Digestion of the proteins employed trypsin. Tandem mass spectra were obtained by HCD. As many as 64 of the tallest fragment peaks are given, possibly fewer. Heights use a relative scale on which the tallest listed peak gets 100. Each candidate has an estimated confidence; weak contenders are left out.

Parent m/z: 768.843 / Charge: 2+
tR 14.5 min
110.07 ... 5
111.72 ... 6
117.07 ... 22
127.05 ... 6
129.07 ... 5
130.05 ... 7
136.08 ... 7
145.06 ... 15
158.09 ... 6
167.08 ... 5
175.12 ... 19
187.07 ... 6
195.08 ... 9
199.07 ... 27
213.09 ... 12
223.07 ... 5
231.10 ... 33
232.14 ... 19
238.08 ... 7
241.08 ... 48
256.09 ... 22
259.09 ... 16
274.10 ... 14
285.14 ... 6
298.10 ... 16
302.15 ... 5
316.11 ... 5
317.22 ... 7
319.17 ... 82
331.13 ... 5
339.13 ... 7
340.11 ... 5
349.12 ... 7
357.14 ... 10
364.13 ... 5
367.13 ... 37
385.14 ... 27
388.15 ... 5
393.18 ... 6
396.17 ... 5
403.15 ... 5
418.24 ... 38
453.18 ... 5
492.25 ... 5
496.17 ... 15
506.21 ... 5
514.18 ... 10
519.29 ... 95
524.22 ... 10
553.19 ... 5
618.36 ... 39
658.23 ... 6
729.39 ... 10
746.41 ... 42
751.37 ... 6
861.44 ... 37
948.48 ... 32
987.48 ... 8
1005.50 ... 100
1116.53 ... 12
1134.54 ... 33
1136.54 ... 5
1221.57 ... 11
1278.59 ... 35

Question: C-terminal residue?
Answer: The residue is arginine (R).

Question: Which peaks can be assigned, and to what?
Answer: 175.12 [y1] | 232.14 [y2] | 319.17 [y3] | 418.24 [y4] | 519.29 [y5] | 618.36 [y6] | 746.41 [y7] | 861.44 [y8] | 948.48 [y9] | 1005.50 [y10] | 1134.54 [y11] | 1221.57 [y12] | 1278.59 [y13] | 259.09 [b2] | 316.11 [b3] | 403.15 [b4] | 158.09 [y1-NH3] | 302.15 [y3-NH3] | 729.39 [y7-NH3] | 987.48 [y10-H2O] | 1116.53 [y11-H2O] | 241.08 [b2-H2O] | 298.10 [b3-H2O] | 385.14 [b4-H2O] | 514.18 [b5-H2O] | 658.23 [b7-H2O] | 231.10 [a2] | 117.07 [int(GS-CO)] | 127.05 [int(GS-H2O)] | 145.06 [int(GS)] | 187.07 [int(EG)] | 256.09 [int(EGS-H2O)] | 274.10 [int(EGS)] | 331.13 [int(SDQ)] | 388.15 [int(GSDQ)]

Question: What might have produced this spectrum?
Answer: EEGSEGSDQVTVSGR, 0.99